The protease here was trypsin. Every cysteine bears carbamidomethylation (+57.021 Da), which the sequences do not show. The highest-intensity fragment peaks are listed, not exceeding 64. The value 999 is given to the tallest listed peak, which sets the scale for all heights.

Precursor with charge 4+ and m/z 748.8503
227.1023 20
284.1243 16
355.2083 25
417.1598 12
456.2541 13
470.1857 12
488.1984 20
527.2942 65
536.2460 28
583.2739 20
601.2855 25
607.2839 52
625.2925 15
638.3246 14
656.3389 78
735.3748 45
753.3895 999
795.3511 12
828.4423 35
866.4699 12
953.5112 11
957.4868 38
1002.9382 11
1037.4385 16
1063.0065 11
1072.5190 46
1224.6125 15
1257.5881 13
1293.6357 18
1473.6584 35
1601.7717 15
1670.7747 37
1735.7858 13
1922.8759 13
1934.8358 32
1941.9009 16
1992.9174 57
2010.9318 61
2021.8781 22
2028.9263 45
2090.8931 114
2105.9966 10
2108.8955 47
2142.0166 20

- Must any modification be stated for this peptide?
  Yes, it bears phosphorylation on S16.

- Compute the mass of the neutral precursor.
  First m/z − 1.00728, then × 4: 2991.372 Da.

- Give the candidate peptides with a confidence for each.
  1. ATEDALKVEDGQSEKS(+79.97)PSSSIPEATHAK: strong

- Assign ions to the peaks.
  753.3895	y7
656.3389	y6
527.2942	y5
607.2839	int(PEATHA)
2108.8955	b20-H2O
1072.5190	b10
735.3748	y7-H2O
2028.9263	b20-H3PO4
957.4868	b9
1670.7747	b16-H3PO4
828.4423	b8
1473.6584	b14
1934.8358	b18-H2O
536.2460	int(PEATH)
355.2083	y3
601.2855	b6
2021.8781	b19-H2O
583.2739	b6-H2O
227.1023	int(PE)
2142.0166	b21-H3PO4
488.1984	b5
1293.6357	y13-H3PO4
1941.9009	b19-H3PO4
284.1243	b3-H2O
1601.7717	b15
1224.6125	y12
638.3246	y6-H2O
1257.5881	b12
1735.7858	y16
456.2541	y4
866.4699	y8
470.1857	b5-H2O
417.1598	b4
953.5112	y9

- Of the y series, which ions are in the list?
  y3, y4, y5, y6, y7, y8, y9, y12 and y16.